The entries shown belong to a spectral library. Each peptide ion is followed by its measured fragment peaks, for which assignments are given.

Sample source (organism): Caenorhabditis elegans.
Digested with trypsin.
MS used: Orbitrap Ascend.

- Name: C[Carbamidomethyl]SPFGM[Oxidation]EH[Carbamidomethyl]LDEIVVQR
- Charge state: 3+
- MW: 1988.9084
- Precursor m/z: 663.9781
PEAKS
111.055   27
120.081   25 <imm F>
120.571   26
129.066   54
129.102   61
133.043   55 <a1>
143.481   30
147.113   20
157.061   210
158.027   19
161.038   28
175.054   67
175.119   59 <y1>
185.038   25
203.048   51
217.134   78 <int. PF-CO>
220.075   333 <a2>
230.059   30 <b2-H2O>
240.134   31
245.128   29 <int. PF>
248.070   268 <b2>
303.177   26 <y2>
386.657   31
402.246   69 <y3>
500.713   21
501.315   82 <y4>
560.288   58
581.623   507 <y14 3+>
583.319   48 <y9 2+>
594.650   30
610.634   22 <y15 3+>
610.968   27 <y15 3+ isotope>
614.399   43 <y5>
632.579   21
644.338   22
647.841   22 <y10 2+>
657.971   71 <precursor-H2O 3+>
658.306   105 <precursor-NH3 3+>
660.338   194
660.589   115
717.871   130 <y12-CH4SO 2+>
719.698   21
721.359   29 <y11 2+>
741.376   22
743.441   65 <y6>
749.869   254 <y12 2+>
756.711   32
762.712   39
779.073   20
791.405   113 <y13-CH4SO 2+>
800.406   52
823.403   220 <y13 2+>
831.422   27
837.417   19
839.931   353 <y14-CH4SO 2+>
858.468   135 <y7>
862.923   33 <y14-H2O 2+>
871.930   999 <y14 2+>
891.469   21
915.458   60
915.946   43
971.552   114 <y8>
1165.635   46 <y9>
1294.679   23 <y10>
Chance of being right: 90%